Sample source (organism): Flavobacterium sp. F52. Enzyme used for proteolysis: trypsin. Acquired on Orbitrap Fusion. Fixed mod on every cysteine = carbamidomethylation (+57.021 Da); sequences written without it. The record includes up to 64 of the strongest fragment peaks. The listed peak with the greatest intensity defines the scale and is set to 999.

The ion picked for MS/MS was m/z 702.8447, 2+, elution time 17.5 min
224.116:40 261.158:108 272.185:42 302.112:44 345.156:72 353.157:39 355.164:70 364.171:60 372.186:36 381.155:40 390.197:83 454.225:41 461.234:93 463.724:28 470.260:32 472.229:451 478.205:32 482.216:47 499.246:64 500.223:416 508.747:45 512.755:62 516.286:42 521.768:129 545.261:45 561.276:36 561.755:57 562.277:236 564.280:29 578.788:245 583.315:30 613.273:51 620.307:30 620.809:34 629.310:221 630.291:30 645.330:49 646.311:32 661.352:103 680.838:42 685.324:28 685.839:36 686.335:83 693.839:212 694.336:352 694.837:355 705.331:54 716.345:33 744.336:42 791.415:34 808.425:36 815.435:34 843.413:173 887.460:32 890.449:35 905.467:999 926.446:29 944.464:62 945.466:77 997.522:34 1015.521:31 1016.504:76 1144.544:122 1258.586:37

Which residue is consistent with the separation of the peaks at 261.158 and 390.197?
The interval measures 129.039 and matches glutamate (E), residue mass 129.043.

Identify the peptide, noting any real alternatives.
FTNHPFVTAENK
Confidence in the match: firm, 99%

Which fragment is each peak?
261.158 is y2, 345.156 is b3-H2O, 353.157 is TNH internal, 372.186 is y3-H2O, 390.197 is y3, 461.234 is y4, 463.724 is b8-H2O++, 472.229 is a4, 482.216 is b4-H2O, 499.246 is b9-H2O++, 500.223 is b4, 512.755 is y9-H2O++, 521.768 is y9++, 545.261 is y5-NH3, 562.277 is y5, 578.788 is y10++, 620.307 is y11-H2O++, 620.809 is y11-NH3++, 629.310 is y11++, 661.352 is y6, 693.839 is precursor-H2O++, 694.336 is precursor-NH3++, 694.837 is precursor-NH3++ isotope, 716.345 is a6, 744.336 is b6, 808.425 is y7, 843.413 is b7, 887.460 is y8-H2O, 905.467 is y8, 926.446 is b8-H2O, 944.464 is b8, 1144.544 is b10, 1258.586 is b11

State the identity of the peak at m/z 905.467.
Peak at m/z 905.467, assigned y8: the last 8 residues (PFVTAENK), charge 1+.

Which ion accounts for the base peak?
The m/z 905.467 peak is y8, meaning the last 8 residues (PFVTAENK), charge 1+.